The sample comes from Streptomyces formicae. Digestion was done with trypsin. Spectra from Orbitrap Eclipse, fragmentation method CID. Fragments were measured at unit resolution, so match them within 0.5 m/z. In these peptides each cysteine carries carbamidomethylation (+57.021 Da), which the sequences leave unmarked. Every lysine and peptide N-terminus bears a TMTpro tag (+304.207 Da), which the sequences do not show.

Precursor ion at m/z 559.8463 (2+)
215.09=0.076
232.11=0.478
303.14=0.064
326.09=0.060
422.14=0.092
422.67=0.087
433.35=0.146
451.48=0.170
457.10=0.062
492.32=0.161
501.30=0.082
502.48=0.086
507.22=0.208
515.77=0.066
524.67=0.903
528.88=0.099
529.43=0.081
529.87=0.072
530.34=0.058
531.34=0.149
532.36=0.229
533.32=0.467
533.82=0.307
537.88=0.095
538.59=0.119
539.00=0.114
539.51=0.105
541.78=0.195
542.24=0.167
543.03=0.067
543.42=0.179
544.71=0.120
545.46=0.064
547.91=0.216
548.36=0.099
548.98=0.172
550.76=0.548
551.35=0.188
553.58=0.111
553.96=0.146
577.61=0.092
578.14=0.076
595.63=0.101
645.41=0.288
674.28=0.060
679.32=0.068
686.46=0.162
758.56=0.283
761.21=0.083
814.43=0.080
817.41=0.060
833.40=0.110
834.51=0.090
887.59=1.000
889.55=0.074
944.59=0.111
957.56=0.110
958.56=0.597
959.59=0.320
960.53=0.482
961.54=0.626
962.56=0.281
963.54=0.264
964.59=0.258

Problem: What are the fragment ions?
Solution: 215.09 [y2-NH3+], 232.11 [y2+], 433.35 [b1+], 532.36 [b2+], 550.76 [precursor-H2O++], 645.41 [b3+], 686.46 [y6+], 758.56 [b4+], 887.59 [b5+], 944.59 [b6+]

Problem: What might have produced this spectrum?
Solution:
- QVILEGR [highly likely]

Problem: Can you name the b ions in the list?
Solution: b1, b2, b3, b4, b5 and b6.

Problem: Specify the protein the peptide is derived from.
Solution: Enoyl-CoA hydratase (KY5_7442, A0A291QKV9), residues 349 to 355.

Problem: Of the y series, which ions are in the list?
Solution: y2 and y6.

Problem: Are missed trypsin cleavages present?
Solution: It has none.